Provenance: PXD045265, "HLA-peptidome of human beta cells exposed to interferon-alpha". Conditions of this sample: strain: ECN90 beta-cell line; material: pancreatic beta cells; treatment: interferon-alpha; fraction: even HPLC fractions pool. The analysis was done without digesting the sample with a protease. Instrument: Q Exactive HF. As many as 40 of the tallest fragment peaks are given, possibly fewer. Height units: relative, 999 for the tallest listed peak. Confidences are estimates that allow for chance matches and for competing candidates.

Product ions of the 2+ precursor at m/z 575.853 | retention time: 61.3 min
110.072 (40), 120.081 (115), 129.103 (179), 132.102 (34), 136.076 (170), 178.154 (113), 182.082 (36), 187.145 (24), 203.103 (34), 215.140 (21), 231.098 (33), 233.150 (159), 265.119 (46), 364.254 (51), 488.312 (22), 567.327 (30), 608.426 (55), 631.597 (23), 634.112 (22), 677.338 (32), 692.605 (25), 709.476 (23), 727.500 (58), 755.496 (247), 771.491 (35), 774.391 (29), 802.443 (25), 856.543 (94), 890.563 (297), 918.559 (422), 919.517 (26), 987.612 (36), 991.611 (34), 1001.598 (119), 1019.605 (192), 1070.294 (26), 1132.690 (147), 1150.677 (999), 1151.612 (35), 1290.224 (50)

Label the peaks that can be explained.
132.102 y1 +L; 233.150 y2 +T; 608.426 b5; 755.496 b6 +F; 918.559 b7 +Y; 1019.605 b8 +T; 215.140 y2-H2O; 1001.598 b8-H2O; 727.500 a6; 890.563 a7; 991.611 a8; 120.081 Imm-F; 136.076 Imm-Y

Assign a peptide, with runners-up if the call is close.
KRLPLFYTL
Probability: 98%

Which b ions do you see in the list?
b5, b6, b7 and b8.

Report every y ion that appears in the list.
y1 and y2.

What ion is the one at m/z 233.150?
The ion observed at m/z 233.150 is y2. It represents the last 2 residues (TL), charge 1+.

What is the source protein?
Neuronal acetylcholine receptor subunit alpha-5 (CHRNA5, P30532), residues 247 to 255.